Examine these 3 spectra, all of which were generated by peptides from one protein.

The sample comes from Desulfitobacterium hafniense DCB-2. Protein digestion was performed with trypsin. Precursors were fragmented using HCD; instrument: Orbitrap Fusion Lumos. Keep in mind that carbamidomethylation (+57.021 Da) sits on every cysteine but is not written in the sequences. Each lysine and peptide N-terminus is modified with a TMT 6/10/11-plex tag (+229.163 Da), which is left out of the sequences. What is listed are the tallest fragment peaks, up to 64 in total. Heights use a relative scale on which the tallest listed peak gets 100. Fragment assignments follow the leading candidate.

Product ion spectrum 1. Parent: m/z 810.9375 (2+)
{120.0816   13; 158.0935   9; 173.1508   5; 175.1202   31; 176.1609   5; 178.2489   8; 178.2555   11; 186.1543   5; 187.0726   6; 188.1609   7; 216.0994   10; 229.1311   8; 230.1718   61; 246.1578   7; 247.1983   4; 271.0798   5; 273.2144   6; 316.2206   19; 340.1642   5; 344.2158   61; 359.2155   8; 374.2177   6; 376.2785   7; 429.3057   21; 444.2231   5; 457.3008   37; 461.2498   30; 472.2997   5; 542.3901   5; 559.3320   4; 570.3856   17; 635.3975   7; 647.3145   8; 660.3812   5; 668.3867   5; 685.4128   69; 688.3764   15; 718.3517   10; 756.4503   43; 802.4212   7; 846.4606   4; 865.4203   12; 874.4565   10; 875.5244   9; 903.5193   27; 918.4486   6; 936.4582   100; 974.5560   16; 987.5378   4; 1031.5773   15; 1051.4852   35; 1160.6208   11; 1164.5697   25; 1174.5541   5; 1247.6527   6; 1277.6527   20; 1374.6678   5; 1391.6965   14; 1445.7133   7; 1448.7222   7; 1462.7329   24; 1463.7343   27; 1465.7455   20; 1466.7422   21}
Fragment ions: {"175.1202": "y1", "246.1578": "y2", "374.2177": "y3", "461.2498": "y4", "647.3145": "y6", "718.3517": "y7", "865.4203": "y8", "936.4582": "y9", "1051.4852": "y10", "1164.5697": "y11", "1277.6527": "y12", "344.2158": "b1", "457.3008": "b2", "570.3856": "b3", "685.4128": "b4", "756.4503": "b5", "903.5193": "b6", "974.5560": "b7", "1031.5773": "b8", "1160.6208": "b9", "1247.6527": "b10", "158.0935": "y1-NH3", "229.1311": "y2-NH3", "444.2231": "y4-NH3", "918.4486": "y9-H2O", "668.3867": "b4-NH3", "316.2206": "a1", "429.3057": "a2", "542.3901": "a3", "875.5244": "a6", "802.4212": "precursor-NH3++", "187.0726": "internal-DA", "216.0994": "internal-SQ", "120.0816": "imm(F)", "230.1718": "tag ion"}
Suggested sequence: NLLDAFAGESQAR - 99%

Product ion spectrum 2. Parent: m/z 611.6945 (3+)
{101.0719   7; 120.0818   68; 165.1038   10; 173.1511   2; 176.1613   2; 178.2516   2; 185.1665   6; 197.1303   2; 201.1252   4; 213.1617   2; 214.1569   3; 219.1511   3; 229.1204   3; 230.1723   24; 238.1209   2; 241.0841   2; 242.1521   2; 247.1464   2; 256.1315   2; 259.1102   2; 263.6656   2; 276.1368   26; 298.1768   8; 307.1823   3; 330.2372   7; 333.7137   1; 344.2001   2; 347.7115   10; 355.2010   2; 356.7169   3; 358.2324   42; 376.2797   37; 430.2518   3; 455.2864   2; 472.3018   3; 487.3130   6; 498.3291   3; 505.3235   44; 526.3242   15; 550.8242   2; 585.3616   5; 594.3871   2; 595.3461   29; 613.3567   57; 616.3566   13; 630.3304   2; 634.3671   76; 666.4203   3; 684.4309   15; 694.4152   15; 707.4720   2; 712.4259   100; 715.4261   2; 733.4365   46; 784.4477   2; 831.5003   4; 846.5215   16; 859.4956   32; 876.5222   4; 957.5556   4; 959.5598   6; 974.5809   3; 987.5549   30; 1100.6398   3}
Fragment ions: {"376.2797": "y1", "505.3235": "y2", "634.3671": "y3", "733.4365": "y4", "846.5215": "y5", "974.5809": "y6", "358.2324": "b1", "455.2864": "b2", "526.3242": "b3", "613.3567": "b4", "712.4259": "b5", "859.4956": "b6", "987.5549": "b7", "1100.6398": "b8", "487.3130": "y2-H2O", "616.3566": "y3-H2O", "715.4261": "y4-H2O", "957.5556": "y6-NH3", "595.3461": "b4-H2O", "694.4152": "b5-H2O", "330.2372": "a1", "498.3291": "a3", "585.3616": "a4", "684.4309": "a5", "831.5003": "a6", "959.5598": "a7", "185.1665": "internal-LV-CO", "201.1252": "internal-VE-CO", "213.1617": "internal-LV", "214.1569": "internal-QL-CO", "219.1511": "internal-VF-CO", "229.1204": "internal-VE", "238.1209": "internal-PAS-H2O", "242.1521": "internal-QL", "247.1464": "internal-VF", "256.1315": "internal-PAS", "276.1368": "internal-FQ", "355.2010": "internal-PASV", "630.3304": "internal-PASVFQ", "101.0719": "imm(Q)", "120.0818": "imm(F)", "230.1723": "tag ion"}
Suggested sequence: QPASVFQLVEEK - 99%

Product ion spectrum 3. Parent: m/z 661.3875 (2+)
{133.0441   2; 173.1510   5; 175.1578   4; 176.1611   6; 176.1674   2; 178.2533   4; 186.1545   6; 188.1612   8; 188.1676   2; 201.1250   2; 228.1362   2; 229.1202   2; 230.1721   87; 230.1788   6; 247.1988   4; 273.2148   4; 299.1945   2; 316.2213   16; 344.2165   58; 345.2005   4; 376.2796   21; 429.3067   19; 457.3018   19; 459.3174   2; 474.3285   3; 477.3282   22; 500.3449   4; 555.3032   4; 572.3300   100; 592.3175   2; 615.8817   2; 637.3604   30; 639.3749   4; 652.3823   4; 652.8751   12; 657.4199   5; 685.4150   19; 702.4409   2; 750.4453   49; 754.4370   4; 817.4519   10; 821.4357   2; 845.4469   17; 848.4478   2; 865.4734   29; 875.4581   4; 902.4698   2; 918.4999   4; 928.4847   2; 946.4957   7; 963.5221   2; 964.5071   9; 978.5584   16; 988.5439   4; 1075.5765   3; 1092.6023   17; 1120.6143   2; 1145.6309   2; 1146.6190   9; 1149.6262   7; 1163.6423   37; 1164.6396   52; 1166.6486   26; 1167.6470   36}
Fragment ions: {"376.2796": "y1", "477.3282": "y2", "637.3604": "y3", "750.4453": "y4", "865.4734": "y5", "978.5584": "y6", "344.2165": "b1", "457.3018": "b2", "572.3300": "b3", "685.4150": "b4", "845.4469": "b5", "946.4957": "b6", "459.3174": "y2-H2O", "848.4478": "y5-NH3", "555.3032": "b3-NH3", "928.4847": "b6-H2O", "316.2213": "a1", "429.3067": "a2", "657.4199": "a4", "817.4519": "a5", "918.4999": "a6", "652.3823": "precursor-H2O++", "652.8751": "precursor-NH3++", "201.1250": "internal-ID-CO", "229.1202": "internal-ID", "133.0441": "imm(C(cam))", "230.1721": "tag ion"}
Suggested sequence: NIDLCTK - 99%

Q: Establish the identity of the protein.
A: Rubrerythrin (Dhaf_2235, B8FSQ7).

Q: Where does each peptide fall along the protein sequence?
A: NIDLCTK (6-12), QPASVFQLVEEK (200-211), NLLDAFAGESQAR (226-238).

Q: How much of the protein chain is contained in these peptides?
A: 32 of 392 residues covered (8%).